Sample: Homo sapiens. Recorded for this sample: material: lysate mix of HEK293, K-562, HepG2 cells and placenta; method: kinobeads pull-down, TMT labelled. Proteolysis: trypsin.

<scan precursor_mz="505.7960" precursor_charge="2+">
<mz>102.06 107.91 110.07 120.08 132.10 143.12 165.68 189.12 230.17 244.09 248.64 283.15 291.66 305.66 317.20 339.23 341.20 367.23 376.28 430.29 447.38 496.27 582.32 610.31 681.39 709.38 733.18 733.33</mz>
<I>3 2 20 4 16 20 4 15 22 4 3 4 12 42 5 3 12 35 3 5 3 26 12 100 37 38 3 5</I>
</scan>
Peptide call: [TMT6plex]-HENVIGI, probability 50%; else [TMT6plex]-HENVIGL, probability 50%
What each peak is (top candidate):
102.06  imm. E
110.07  imm. H
132.10  y1
189.12  y2
230.17  tag ion
244.09  internal EN
339.23  a1
367.23  b1
496.27  b2
582.32  a3
610.31  b3
681.39  a4
709.38  b4